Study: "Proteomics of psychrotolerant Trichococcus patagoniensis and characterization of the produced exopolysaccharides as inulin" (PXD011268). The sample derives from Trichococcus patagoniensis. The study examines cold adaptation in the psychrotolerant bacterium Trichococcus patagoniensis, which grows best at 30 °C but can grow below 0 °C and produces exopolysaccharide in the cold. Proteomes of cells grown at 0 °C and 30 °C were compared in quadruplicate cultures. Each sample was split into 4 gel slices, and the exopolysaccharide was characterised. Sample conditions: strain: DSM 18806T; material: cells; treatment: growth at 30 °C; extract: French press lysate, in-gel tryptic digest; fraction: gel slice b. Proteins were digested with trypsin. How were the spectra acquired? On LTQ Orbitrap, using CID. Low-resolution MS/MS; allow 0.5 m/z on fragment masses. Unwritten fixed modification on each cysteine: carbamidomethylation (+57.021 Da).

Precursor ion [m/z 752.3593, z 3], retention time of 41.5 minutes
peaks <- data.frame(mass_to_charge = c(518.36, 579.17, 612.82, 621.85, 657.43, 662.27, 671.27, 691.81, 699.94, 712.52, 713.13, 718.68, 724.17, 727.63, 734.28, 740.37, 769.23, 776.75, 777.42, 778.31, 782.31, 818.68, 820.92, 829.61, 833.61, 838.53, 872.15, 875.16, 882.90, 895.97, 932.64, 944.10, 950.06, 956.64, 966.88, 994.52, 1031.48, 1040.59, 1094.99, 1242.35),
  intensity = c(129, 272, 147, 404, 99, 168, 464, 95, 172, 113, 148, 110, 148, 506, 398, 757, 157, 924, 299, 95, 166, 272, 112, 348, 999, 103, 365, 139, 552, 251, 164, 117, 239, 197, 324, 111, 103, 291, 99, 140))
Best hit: GPSMDIVTACASATNSIGEAFR
Estimated confidence: 0.60
Neutral mass: 2254.056 Da
Peak identities: 579.17: y5, 699.94: b7, 727.63: y14 2+, 782.31: b16 2+, 829.61: b17-H2O 2+, 872.15: b9, 875.16: y8-H2O or y17-H2O 2+, 994.52: y9